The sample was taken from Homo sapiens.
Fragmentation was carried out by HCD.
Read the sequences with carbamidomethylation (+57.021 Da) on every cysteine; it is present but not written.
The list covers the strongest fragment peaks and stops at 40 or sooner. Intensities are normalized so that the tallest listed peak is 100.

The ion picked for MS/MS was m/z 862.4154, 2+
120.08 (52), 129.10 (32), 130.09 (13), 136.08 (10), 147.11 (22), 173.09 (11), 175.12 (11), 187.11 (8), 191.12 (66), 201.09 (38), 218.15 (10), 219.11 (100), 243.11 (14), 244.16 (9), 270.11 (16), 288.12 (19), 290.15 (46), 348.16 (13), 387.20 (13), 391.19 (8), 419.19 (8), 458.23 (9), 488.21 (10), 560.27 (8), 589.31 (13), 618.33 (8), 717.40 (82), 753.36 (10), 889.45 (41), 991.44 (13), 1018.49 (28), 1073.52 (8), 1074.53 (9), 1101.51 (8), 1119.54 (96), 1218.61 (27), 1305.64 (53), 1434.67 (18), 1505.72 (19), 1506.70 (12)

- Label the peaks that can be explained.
    120.08 imm F
  129.10 y1-18
  130.09 y1-17
  147.11 y1
  173.09 internal AE-28
  187.11 internal SV
  191.12 a2
  201.09 internal AE
  219.11 b2
  270.11 internal AES-18
  288.12 internal AES
  290.15 b3
  348.16 internal FAE
  391.19 a4
  419.19 b4
  488.21 b5-18
  560.27 y9^2
  618.33 y4
  717.40 y5
  753.36 y13^2
  889.45 y7
  1018.49 y8
  1119.54 y9
  1218.61 y10
  1305.64 y11
  1434.67 y12
  1505.72 y13

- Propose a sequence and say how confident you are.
  AFAESVTEGDVRWEK [confident]